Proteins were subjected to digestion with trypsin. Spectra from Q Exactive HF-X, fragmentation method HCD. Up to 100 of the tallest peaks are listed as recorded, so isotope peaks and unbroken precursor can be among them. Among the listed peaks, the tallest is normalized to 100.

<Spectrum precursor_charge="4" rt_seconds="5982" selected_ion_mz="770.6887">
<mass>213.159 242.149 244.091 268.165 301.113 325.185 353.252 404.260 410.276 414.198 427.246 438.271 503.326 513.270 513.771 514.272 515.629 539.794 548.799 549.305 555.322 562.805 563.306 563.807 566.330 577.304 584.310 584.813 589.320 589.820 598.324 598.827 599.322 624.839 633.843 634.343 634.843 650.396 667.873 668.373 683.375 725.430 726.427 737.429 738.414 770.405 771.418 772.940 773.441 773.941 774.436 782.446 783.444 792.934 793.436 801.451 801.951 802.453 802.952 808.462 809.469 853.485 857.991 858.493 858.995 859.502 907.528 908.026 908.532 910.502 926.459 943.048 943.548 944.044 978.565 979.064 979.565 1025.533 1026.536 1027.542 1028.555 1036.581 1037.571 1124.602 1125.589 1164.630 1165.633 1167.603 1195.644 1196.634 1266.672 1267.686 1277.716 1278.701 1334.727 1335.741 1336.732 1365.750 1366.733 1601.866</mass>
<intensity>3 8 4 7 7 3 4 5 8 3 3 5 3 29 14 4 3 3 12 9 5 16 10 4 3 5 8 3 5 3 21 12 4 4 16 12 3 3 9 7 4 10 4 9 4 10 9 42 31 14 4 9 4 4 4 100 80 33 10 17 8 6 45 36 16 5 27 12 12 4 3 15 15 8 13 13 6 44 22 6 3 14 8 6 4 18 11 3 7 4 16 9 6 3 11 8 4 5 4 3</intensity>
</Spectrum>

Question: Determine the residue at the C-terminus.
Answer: Arginine (R).

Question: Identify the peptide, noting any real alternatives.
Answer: VLRADGLGAGDVAAVLGPLGLQEVASFVTKR (very strong, 99%)

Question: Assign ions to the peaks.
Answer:
b2: 213.159
internal-LQ: 242.149
internal-ADG: 244.091
internal-LGP: 268.165
internal-GAGD: 301.113
internal-GPLG: 325.185
y3: 404.260
b9^2: 427.246
y4: 503.326
b11^2: 513.270
b11^2 isotope: 513.771
b11^2 2nd isotope: 514.272
y14^3: 515.629
b5: 555.322
b12^2: 562.805
b12^2 isotope: 563.306
b12^2 2nd isotope: 563.807
b13-H2O^2: 589.320
b13-H2O^2 isotope: 589.820
b13^2: 598.324
b13^2 isotope: 598.827
b14-H2O^2: 624.839
b14^2: 633.843
b14^2 isotope: 634.343
b14^2 2nd isotope: 634.843
y5: 650.396
y12^2: 667.873
y12^2 isotope: 668.373
b15^2: 683.375
b7: 725.430
y6: 737.429
y14^2: 772.940
y14^2 isotope: 773.441
y14^2 2nd isotope: 773.941
y14^2 3rd isotope: 774.436
b8: 782.446
b8 isotope: 783.444
y15-NH3^2: 792.934
y15-NH3^2 isotope: 793.436
y15^2: 801.451
y15^2 isotope: 801.951
y15^2 2nd isotope: 802.453
y15^2 3rd isotope: 802.952
y7: 808.462
y7 isotope: 809.469
b9: 853.485
y16^2: 857.991
y16^2 isotope: 858.493
y16^2 2nd isotope: 858.995
y16^2 3rd isotope: 859.502
y8: 907.528
y8 isotope: 908.532
b10: 910.502
y18^2: 943.048
y18^2 isotope: 943.548
y18^2 2nd isotope: 944.044
y19^2: 978.565
y19^2 isotope: 979.064
y19^2 2nd isotope: 979.565
b11: 1025.533
b11 isotope: 1026.536
b11 2nd isotope: 1027.542
y9: 1036.581
b12: 1124.602
y10: 1164.630
y10 isotope: 1165.633
b13: 1195.644
b14: 1266.672
y11: 1277.716
y12: 1334.727
y12 isotope: 1335.741
b15: 1365.750

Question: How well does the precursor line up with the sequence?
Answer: We calculate m/z 770.6870, so the error is +2.2 ppm.